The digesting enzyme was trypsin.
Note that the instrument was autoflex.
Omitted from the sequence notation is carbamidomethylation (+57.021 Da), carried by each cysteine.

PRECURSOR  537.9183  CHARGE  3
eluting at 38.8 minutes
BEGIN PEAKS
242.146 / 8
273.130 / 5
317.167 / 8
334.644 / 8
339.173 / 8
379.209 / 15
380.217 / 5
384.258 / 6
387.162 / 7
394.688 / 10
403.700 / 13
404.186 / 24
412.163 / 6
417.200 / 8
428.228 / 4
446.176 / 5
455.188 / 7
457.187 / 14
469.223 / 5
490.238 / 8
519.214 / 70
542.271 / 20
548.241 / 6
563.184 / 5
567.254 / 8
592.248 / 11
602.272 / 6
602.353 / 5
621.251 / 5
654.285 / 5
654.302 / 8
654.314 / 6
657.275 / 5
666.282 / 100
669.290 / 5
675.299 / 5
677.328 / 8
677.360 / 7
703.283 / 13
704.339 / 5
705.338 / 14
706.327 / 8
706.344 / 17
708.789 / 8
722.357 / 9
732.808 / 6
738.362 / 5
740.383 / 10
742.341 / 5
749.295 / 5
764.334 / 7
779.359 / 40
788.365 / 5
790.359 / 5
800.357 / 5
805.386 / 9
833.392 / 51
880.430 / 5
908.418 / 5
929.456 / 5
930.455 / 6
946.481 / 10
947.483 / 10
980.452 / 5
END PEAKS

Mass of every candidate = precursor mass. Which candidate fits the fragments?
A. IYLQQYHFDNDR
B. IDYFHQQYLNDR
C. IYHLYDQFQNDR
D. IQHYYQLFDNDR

Choice D (IQHYYQLFDNDR).

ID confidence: very strong, 99%
Fragment annotation: 404.186 (y(3) +NDR), 519.214 (y(4) +D), 666.282 (y(5) +F), 779.359 (y(6) +L), 242.146 (b(2) +IQ), 379.209 (b(3) +H), 542.271 (b(4) +Y), 705.338 (b(5) +Y), 833.392 (b(6) +Q), 417.200 (b(6)++), 946.481 (b(7) +L), 387.162 (y(3)-NH3), 929.456 (b(7)-NH3), 455.188 (int. YYQ), 592.248 (int. QHYY), 930.455 (b(7)-NH3 isotope), 947.483 (b(7) isotope)